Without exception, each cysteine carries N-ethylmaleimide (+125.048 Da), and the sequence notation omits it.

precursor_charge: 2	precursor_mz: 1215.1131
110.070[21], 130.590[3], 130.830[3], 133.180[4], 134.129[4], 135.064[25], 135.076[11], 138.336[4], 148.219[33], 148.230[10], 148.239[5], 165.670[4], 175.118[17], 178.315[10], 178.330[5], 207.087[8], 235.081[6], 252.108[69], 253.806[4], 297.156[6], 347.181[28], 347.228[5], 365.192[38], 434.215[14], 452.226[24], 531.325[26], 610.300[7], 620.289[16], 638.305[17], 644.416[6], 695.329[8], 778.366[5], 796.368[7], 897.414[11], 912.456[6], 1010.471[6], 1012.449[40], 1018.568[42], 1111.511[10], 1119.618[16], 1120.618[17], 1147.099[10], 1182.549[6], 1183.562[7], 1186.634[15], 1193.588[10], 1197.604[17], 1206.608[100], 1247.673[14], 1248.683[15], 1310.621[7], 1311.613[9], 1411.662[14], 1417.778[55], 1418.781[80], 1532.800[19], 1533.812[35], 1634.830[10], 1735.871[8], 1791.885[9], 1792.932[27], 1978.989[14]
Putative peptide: HNISWGTTN[Deamidated]GIQTPNYIGSLVR
Certainty: high
Modifications: deamidation on N9
Precursor mass error: -0.8 ppm
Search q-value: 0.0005
Precursor neutral mass: 2428.212 Da
Order not shown by the fragments: H1-N2, G10-I11, P14-Y16, G18-V21
Fragment assignments: precursor-NH3++ (1206.608), y(13) 13C (1418.781), b(2) (252.108), y(13) (1417.778), y(9) (1018.568), b(9) (1012.449), b(3) (365.192), y(14) 13C (1533.812), b(3)-H2O (347.181), y(5) (531.325), b(4) (452.226), immonium H (110.070), y(14) (1532.800), y(10) 13C (1120.618), b(5) (638.305), y(1) (175.118), y(10) (1119.618), b(5)-H2O (620.289), y(11) 13C (1248.683), b(4)-H2O (434.215), b(13) (1411.662), y(11) (1247.673), b(8) (897.414), b(12) 13C (1311.613), b(6) (695.329), b(11) 13C (1183.562), b(12) (1310.621), b(7) (796.368), b(11) (1182.549), y(6) (644.416), b(2)-NH3 (235.081), b(7)-H2O (778.366)

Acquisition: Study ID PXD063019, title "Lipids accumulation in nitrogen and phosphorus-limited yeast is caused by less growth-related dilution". Species listed for the study: Yarrowia lipolytica and Rhodotorula toruloides. Experimental condition: strain: IFO0880; material: cells; method: label-free data-dependent acquisition, Orbitrap Fusion Lumos. Peptides were generated by digestion with trypsin. Fragmentation | HCD.